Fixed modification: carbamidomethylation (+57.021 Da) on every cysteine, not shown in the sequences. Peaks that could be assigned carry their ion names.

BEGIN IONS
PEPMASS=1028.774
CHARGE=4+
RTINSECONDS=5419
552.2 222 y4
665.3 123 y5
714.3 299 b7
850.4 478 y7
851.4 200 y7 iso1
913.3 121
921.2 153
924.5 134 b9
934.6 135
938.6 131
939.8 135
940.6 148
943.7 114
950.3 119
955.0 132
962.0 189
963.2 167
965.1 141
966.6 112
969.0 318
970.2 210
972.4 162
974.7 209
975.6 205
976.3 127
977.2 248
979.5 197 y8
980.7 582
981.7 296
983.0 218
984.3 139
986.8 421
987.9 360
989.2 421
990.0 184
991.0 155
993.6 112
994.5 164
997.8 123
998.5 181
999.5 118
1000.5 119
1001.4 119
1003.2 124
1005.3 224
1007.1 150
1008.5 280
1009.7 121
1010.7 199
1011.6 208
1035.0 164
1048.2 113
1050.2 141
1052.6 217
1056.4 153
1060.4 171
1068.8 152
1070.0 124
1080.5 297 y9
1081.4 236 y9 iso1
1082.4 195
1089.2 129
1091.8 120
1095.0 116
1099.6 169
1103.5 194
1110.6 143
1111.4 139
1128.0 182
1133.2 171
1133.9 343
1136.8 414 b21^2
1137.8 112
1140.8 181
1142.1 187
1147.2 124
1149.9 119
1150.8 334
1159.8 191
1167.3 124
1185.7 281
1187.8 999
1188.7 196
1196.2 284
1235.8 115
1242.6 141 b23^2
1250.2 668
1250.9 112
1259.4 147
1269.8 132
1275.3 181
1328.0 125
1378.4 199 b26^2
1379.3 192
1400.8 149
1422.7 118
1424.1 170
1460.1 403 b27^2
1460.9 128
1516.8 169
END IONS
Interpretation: NGSITQIPILTMPNDDITHPIPDLTGYITEGQIYVDR picked at isotope +1
Confidence: tentative, 55%

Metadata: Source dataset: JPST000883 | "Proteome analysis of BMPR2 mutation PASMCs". Organism of origin: Mus musculus. Experimental condition: material: pulmonary artery smooth muscle cells; genotype: BMPR2 mutant, PERK conditional knockout; treatment: hypoxia. Proteins were proteolysed with trypsin. Data acquired on Orbitrap Fusion ETD. Fragment m/z values are accurate only to about 0.5.